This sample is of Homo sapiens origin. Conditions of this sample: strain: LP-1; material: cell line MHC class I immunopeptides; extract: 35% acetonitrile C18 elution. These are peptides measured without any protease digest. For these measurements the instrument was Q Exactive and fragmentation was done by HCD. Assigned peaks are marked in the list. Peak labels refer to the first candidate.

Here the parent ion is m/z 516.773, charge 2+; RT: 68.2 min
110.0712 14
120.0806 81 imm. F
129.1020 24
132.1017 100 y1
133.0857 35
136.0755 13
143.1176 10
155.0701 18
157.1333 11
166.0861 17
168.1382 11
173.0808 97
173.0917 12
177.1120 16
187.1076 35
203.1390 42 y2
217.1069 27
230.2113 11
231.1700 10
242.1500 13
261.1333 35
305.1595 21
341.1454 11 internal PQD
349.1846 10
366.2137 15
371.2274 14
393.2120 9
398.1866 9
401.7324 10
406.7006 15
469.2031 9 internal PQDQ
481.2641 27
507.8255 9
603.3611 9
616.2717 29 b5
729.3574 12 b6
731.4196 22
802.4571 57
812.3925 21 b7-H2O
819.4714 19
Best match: FPQDQLTAL [99%]
Modified residues: none
Molecular formula: C47H73N11O15
Cleavages seen: 4 of 8
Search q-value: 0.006
Protein match: Malate dehydrogenase, mitochondrial (MDH2, P40926)
Protein positions: 218-226
Species: Homo sapiens
Observed mass: 1031.531 Da
Residues whose order the peaks leave open: F1-Q5